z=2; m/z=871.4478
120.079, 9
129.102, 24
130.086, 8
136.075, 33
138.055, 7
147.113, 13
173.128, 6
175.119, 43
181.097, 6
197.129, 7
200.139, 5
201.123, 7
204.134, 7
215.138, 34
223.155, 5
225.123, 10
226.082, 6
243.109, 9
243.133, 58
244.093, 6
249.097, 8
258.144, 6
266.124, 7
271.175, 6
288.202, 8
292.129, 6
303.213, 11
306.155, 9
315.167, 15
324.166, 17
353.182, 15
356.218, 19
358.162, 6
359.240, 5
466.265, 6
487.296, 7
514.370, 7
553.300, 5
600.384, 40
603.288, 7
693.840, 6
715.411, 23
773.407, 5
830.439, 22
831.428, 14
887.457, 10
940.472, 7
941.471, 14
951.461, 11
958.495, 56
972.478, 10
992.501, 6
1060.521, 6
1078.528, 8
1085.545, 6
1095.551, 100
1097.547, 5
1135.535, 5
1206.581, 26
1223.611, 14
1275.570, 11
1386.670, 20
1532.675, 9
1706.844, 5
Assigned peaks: Y immonium (136.08), y1 (175.12), a2 (215.14), b2-H2O (225.12), b2 (243.13), internal QD (244.09), internal QH (266.12), y2-NH3 (271.18), y2 (288.20), internal YQ (292.13), b3 (356.22), y3 (359.24), y4 (487.30), y5 (600.38), y11^2 (693.84), y6 (715.41), y7 (830.44), y8-NH3 (941.47), y8 (958.50), y9-NH3 (1078.53), y9 (1095.55), y10-NH3 (1206.58), y10 (1223.61), y11 (1386.67)
Putative IDs:
  ELIYQHQDDLQAIR, probability 0.99
Modified residues: none
Calculated monoisotopic mass: 1740.8795 Da
Intensity explained: 63%
Backbone bonds with an ion: 12 of 13
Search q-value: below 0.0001
From protein: SB domain-containing protein (A0A5K4FBD2)

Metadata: Derived from Schistosoma mansoni. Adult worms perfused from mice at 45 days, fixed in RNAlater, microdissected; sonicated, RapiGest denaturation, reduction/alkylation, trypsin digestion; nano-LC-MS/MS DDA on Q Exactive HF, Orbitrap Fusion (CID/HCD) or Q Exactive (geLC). Sample details: material: male head; time: adult, 45 days after mouse infection; sex: male. Proteins were digested with trypsin.